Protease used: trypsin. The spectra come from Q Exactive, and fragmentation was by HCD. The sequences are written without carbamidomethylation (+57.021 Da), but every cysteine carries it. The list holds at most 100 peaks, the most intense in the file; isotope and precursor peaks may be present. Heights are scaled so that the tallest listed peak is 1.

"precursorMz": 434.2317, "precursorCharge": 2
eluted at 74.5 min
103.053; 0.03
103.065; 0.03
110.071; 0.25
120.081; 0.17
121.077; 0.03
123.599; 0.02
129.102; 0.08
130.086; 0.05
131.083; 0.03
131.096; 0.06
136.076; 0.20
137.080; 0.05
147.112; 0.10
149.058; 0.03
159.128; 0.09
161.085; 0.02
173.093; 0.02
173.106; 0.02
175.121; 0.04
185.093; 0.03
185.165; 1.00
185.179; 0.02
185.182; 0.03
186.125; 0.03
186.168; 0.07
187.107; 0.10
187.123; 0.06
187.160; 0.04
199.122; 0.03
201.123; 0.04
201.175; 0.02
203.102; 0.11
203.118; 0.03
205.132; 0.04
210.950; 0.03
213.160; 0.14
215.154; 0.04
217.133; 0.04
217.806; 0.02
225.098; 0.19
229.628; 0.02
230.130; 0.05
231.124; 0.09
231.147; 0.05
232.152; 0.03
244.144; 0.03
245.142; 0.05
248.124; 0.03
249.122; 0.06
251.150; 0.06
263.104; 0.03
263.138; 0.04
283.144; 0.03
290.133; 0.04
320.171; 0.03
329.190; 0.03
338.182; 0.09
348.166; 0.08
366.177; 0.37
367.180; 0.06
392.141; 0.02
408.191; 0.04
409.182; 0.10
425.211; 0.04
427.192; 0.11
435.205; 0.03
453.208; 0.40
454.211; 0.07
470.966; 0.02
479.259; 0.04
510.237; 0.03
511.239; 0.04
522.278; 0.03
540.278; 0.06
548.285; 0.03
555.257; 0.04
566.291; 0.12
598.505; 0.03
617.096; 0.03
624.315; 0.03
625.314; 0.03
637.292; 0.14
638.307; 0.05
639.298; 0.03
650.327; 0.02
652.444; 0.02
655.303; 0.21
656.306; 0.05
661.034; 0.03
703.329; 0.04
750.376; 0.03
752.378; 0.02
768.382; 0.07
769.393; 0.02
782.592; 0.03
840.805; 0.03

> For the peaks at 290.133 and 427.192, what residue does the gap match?
gap=137.059; residue=histidine (H); residue mass=137.059

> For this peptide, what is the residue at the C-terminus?
The residue is serine (S).

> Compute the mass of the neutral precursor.
It is 866.449 Da, since (m/z − 1.00728) × 2 gives that value.

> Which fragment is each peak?
203.102  y2 +PS
290.133  y3 +S
427.192  y4 +H
540.278  y5 +L
655.303  y6 +D
768.382  y7 +I
213.160  b2 +VI
185.093  y2-H2O
409.182  y4-H2O
637.292  y6-H2O
750.376  y7-H2O
185.165  a2
320.171  internal-LHS-H2O
338.182  internal-LHS
366.177  internal-DLH
453.208  internal-DLHS
479.259  internal-IDLH
110.071  immonium H
367.180  internal-DLH iso1
454.211  internal-DLHS iso1
656.306  y6 iso1

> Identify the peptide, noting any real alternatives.
VIDLHSPS
How sure: 99%
Also possible: none found

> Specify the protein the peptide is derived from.
Small ribosomal subunit protein uS10 domain-containing protein (LOC112278743, A0A7I4BZS9), residues 167 to 174 (not unique: other genes encoding it, 2).

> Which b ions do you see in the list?
b2.